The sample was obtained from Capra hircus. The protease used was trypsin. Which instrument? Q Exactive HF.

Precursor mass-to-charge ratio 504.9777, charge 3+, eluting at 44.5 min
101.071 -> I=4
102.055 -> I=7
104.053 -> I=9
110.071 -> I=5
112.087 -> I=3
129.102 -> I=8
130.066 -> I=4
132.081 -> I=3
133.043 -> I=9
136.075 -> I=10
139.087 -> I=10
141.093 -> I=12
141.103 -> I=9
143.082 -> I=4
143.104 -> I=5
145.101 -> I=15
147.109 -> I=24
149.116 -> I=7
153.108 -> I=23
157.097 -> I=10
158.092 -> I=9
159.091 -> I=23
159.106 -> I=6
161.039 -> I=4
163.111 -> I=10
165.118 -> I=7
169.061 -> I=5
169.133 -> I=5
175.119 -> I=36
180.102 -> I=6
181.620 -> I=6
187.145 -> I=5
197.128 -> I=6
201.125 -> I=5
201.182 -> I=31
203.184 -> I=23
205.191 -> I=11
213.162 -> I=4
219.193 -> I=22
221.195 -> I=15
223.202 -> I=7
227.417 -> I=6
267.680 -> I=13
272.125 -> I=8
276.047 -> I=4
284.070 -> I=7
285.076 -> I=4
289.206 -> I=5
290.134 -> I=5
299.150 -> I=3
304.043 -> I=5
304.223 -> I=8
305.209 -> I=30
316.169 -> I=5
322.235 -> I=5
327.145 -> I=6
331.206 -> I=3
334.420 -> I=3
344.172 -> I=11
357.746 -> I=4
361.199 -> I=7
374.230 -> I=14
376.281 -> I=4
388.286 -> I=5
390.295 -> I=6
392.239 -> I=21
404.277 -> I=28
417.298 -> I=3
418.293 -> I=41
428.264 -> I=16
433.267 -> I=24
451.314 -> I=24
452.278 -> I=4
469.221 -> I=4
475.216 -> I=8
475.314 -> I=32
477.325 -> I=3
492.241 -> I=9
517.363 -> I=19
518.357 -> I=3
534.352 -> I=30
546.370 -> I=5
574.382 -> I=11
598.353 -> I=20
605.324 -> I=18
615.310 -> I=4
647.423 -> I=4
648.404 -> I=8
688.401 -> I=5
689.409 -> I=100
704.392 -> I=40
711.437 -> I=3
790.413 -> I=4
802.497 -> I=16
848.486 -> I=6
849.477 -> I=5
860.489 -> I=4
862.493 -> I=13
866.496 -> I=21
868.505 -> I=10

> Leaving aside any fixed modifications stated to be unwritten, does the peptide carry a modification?
Yes; an iTRAQ 8-plex tag on the N-terminus, oxidation on M7 and an iTRAQ 8-plex tag on K8.

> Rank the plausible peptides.
- [+304.2054]-IGVDLIM[+15.9949]K[+304.2054], 0.99

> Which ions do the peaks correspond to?
b(4) (689.409); b(1) (418.293); b(2) (475.314); intact tag (305.209); y(2)-CH4SO (534.352); y(1) (451.314); y(2) (598.353); b(5) (802.497); b(3) (574.382); M immonium (104.053); int. GVD (272.125); a(1) (390.295); y(3) (711.437)